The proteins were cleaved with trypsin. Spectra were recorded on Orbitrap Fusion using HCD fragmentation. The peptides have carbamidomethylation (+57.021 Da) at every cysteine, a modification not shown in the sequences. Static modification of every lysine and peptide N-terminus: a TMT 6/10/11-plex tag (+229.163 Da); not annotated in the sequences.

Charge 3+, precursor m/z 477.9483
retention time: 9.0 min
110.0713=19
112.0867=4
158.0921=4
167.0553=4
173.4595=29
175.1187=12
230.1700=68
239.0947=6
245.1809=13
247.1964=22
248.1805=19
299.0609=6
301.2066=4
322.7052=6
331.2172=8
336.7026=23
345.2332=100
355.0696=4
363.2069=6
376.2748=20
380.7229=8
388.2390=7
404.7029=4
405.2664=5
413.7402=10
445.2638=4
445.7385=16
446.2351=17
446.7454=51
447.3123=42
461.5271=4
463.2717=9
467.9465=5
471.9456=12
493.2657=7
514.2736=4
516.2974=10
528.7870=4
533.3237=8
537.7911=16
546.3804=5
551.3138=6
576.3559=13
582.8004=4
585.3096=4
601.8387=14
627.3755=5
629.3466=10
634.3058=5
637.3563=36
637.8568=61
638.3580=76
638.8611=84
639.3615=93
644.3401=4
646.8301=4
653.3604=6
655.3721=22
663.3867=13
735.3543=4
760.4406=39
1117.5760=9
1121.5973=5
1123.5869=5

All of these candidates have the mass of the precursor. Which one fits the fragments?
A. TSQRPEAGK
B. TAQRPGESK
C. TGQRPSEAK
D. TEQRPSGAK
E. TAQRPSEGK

C, that is, TGQRPSEAK.

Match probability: 99%
Explained peaks:
ion	m/z
y1 +K	376.2748
y2 +A	447.3123
y3 +E	576.3559
y4 +S	663.3867
y5 +P	760.4406
y5²⁺	380.7229
y8²⁺ +GQR	551.3138
b1 +T	331.2172
b2 +G	388.2390
b3 +Q	516.2974
b4²⁺ +R	336.7026
b7²⁺ +PSE	493.2657
b8²⁺ +A	528.7870
b4-NH3	655.3721
precursor-H2O³⁺	471.9456
R-NH3 immonium	112.0867
tag ion	230.1700